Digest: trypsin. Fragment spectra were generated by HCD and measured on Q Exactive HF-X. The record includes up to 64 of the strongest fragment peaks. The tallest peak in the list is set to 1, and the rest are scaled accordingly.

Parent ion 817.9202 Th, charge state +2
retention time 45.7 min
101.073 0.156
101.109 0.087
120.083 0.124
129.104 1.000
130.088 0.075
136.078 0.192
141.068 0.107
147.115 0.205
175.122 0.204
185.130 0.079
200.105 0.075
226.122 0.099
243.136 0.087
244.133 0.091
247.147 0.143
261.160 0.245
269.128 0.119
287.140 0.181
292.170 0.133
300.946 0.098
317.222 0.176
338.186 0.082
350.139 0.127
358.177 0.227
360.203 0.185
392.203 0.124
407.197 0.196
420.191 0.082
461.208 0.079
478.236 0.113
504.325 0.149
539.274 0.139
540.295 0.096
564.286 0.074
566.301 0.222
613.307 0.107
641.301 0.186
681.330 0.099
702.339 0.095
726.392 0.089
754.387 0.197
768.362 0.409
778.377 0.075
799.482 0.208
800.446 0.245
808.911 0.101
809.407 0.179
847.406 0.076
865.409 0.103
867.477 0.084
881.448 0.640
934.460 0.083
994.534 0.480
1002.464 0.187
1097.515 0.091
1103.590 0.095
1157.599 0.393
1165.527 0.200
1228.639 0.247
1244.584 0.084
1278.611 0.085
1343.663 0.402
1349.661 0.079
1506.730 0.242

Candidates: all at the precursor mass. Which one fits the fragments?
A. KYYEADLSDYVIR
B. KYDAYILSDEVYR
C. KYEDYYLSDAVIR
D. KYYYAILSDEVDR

KYDAYILSDEVYR, labeled B.

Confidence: very strong
Marked peaks:
- y1, 175.122
- y2, 338.186
- y4, 566.301
- y5, 681.330
- y6, 768.362
- y7, 881.448
- y8, 994.534
- y9, 1157.599
- y10, 1228.639
- y11, 1343.663
- y12, 1506.730
- b2, 292.170
- b3, 407.197
- b4, 478.236
- b5, 641.301
- b6, 754.387
- b7, 867.477
- b4-NH3, 461.208
- a1, 101.109
- a5, 613.307
- a6, 726.392
- p-H2O++, 808.911
- p-NH3++, 809.407
- YDA internal, 350.139
- imm Y, 136.078
Probably co-isolated: GTQALYHYYFMNK (2+), giving y1 147.115, y2 261.160, b3 287.140, b4 358.177, y3 392.203, y4 539.274, y5 702.339, y6 865.409, b8 934.460, y7 1002.464, b9 1097.515, y8 1165.527, b10 1244.584, y9 1278.611, y10 1349.661